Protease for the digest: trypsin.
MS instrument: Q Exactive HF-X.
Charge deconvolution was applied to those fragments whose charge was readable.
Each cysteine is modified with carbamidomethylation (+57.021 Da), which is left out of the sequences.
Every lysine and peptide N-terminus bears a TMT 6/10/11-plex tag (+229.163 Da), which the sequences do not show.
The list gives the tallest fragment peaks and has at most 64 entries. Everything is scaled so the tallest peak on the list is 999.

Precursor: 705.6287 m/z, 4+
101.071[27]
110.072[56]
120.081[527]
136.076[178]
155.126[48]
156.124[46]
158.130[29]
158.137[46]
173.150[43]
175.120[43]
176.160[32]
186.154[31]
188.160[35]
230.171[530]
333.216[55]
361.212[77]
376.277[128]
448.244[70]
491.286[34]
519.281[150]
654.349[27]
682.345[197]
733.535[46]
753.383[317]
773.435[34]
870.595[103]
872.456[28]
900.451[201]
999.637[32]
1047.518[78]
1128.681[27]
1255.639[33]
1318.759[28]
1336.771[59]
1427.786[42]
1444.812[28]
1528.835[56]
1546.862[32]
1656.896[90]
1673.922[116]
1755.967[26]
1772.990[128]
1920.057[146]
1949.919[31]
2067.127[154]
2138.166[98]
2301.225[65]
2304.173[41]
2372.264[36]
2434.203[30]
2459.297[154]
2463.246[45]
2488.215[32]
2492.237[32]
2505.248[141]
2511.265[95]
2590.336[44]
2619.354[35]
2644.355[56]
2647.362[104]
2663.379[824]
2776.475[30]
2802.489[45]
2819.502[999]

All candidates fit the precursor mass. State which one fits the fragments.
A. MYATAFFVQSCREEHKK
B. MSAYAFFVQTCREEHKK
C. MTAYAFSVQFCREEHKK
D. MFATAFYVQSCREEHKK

Result: B, MSAYAFFVQTCREEHKK. Matched b and y ions by option: 9 for A, 23 for B, 9 for C and 9 for D.

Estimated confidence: near certain
Fragment ions: 376.277 -> y(1) | 733.535 -> y(2) | 870.595 -> y(3) | 999.637 -> y(4) | 1128.681 -> y(5) | 1444.812 -> y(7) | 773.435 -> y(8)++ | 1673.922 -> y(9) | 1772.990 -> y(10) | 1920.057 -> y(11) | 2067.127 -> y(12) | 2138.166 -> y(13) | 2301.225 -> y(14) | 2372.264 -> y(15) | 2459.297 -> y(16) | 361.212 -> b(1) | 448.244 -> b(2) | 519.281 -> b(3) | 682.345 -> b(4) | 753.383 -> b(5) | 900.451 -> b(6) | 1047.518 -> b(7) | 1949.919 -> b(14) | 1427.786 -> y(7)-NH3 | 1528.835 -> y(8)-NH3 | 1656.896 -> y(9)-NH3 | 1755.967 -> y(10)-NH3 | 333.216 -> a(1) | 491.286 -> a(3) | 654.349 -> a(4) | 872.456 -> a(6) | 2819.502 -> parent | 101.071 -> imm. Q | 110.072 -> imm. H | 120.081 -> imm. F | 136.076 -> imm. Y | 230.171 -> cleaved tag